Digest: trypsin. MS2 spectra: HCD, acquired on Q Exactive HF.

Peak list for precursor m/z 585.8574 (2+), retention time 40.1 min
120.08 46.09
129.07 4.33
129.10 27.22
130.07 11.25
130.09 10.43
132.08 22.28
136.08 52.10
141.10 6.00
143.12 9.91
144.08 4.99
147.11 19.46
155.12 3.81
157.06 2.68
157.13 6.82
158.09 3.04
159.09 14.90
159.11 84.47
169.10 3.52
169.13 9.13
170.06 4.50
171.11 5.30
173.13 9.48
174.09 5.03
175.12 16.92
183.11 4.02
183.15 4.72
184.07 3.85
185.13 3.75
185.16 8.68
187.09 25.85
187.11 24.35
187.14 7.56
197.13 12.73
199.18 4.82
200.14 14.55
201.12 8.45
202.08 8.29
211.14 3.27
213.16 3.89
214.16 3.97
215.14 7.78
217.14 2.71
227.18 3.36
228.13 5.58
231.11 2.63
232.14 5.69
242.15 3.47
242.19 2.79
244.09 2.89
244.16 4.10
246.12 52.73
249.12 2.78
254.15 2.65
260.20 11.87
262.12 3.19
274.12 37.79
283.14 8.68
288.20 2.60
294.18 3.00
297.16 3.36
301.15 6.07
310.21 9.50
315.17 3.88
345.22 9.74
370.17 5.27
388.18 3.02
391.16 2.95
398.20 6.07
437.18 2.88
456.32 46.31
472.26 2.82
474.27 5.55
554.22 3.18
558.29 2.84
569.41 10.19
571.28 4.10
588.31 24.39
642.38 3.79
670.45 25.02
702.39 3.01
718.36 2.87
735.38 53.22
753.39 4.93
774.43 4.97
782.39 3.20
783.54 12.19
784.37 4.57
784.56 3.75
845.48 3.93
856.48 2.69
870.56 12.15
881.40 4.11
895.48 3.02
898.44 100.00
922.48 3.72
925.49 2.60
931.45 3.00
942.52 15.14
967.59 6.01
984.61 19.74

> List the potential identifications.
* SVNSLTLPVLK | confident, 99%

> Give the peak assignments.
* 159.11 = a2+
* 456.32 = y4+
* 129.10 = y1-H2O+
* 670.45 = y6+
* 187.11 = b2+
* 984.61 = y9+
* 147.11 = y1+
* 783.54 = y7+
* 870.56 = y8+
* 260.20 = y2+
* 130.09 = y1-NH3+
* 569.41 = y5+
* 310.21 = int. LPV
* 283.14 = b3-H2O+
* 301.15 = b3+
* 967.59 = y9-NH3+
* 370.17 = b4-H2O+
* 315.17 = int. NSL
* 169.10 = b2-H2O+
* 297.16 = int. NSL-H2O
* 388.18 = b4+
* 242.19 = y2-H2O+

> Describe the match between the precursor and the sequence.
Theoretical m/z 585.8583; mass error -1.5 ppm.

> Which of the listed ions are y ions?
y1, y2, y4, y5, y6, y7, y8 and y9.

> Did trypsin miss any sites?
Zero missed sites.